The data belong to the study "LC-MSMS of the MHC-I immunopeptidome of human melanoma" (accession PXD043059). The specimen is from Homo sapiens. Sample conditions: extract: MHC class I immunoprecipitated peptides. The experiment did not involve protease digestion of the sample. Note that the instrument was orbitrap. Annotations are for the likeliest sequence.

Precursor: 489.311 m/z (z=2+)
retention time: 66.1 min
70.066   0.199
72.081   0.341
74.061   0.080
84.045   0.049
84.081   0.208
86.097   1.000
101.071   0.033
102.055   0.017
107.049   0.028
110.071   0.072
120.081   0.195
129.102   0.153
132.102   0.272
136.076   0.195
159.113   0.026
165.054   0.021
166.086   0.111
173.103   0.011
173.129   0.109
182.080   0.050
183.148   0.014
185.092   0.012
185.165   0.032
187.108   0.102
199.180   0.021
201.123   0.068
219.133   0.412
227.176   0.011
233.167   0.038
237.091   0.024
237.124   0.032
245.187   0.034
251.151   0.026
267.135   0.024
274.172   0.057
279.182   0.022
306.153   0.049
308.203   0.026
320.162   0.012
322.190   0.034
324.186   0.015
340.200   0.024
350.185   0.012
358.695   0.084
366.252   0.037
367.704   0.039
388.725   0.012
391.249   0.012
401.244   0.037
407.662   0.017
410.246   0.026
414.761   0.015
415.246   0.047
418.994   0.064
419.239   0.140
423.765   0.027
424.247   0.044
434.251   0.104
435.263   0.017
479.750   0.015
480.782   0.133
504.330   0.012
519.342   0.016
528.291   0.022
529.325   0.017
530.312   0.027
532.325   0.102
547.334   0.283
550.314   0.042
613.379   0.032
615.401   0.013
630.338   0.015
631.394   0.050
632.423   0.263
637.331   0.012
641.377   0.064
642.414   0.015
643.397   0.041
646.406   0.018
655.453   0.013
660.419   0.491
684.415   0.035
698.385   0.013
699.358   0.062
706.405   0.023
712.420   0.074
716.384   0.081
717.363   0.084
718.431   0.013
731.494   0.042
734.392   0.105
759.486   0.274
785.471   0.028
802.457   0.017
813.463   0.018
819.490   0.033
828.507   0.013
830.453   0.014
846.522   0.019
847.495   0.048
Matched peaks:
132.102 y1 +L
219.133 y2 +S
434.251 b4
547.334 b5 +L
274.172 b5 2+
660.419 b6 +I
759.486 b7 +V
846.522 b8 +S
423.765 b8 2+
201.123 y2-H2O
279.182 b3-H2O
529.325 b5-H2O
530.312 b5-NH3
642.414 b6-H2O
643.397 b6-NH3
828.507 b8-H2O
414.761 b8-H2O 2+
415.246 b8-NH3 2+
519.342 a5
632.423 a6
731.494 a7
159.113 int(VS-CO)
187.108 int(VS)
199.180 int(LI-CO)
227.176 int(LI)
251.151 int(HL)
419.239 int(PAHL)
532.325 int(PAHLI)
631.394 int(PAHLIV)
70.066 imm P
72.081 imm V
84.081 imm K-NH3
86.097 imm L/I
110.071 imm H
Candidate peptides:
* KPAHLIVSL (prob. 0.99)
Mods: none | Molecular formula: C46H80N12O11 | Matched intensity: 63% | Bonds covered: 5 of 8 | Protein match: Kinetochore-associated protein 1 (KNTC1, P50748) | Precursor neutral mass: 976.607 Da